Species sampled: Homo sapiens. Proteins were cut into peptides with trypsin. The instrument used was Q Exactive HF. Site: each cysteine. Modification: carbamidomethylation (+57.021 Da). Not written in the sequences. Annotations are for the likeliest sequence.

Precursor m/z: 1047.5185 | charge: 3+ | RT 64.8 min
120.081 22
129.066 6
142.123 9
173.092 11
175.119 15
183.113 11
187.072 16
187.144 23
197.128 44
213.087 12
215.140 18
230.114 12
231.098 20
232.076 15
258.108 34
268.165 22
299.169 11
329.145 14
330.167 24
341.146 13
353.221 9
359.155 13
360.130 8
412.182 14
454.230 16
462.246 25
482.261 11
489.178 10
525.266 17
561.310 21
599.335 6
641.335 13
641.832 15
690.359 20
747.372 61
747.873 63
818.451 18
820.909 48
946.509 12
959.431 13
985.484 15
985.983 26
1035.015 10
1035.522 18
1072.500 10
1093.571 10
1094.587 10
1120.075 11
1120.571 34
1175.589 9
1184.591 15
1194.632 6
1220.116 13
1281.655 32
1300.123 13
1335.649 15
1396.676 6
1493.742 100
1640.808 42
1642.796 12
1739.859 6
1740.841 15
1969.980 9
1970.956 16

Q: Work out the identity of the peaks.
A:
120.081  imm. F
129.066  int(AG)
173.092  int(TA)
175.119  y1
187.072  int(GE)
187.144  a2
197.128  b2-18
213.087  int(PD)
215.140  b2
230.114  int(TAG)
231.098  int(TE)
232.076  int(AC)
258.108  int(AGE)
268.165  b3-18
299.169  int(QGL)
329.145  int(AGEA)
330.167  int(VTE)
359.155  int(TAGE)
360.130  int(CAQ)
454.230  b5-18
462.246  y3
525.266  b6-18
561.310  y4
641.335  y10(2+)
641.832  y10(2+) iso1
690.359  y5
747.372  y12(2+)
747.873  y12(2+) iso1
818.451  y6
820.909  y13(2+)
946.509  y7
959.431  b10
985.484  y16(2+)
985.983  y16(2+) iso1
1035.015  y17(2+)
1035.522  y17(2+) iso1
1072.500  b11
1093.571  y8
1120.075  y19(2+)
1175.589  y20-17(2+)
1194.632  y9
1281.655  y10
1396.676  y11
1493.742  y12
1640.808  y13
1739.859  y14
1969.980  y16

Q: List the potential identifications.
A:
* LTAGEACAQGLVTEVFPDSTFQKEVWTR | confident

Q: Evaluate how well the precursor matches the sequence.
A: Calculation gives m/z 1047.5168, hence an error of +1.7 ppm.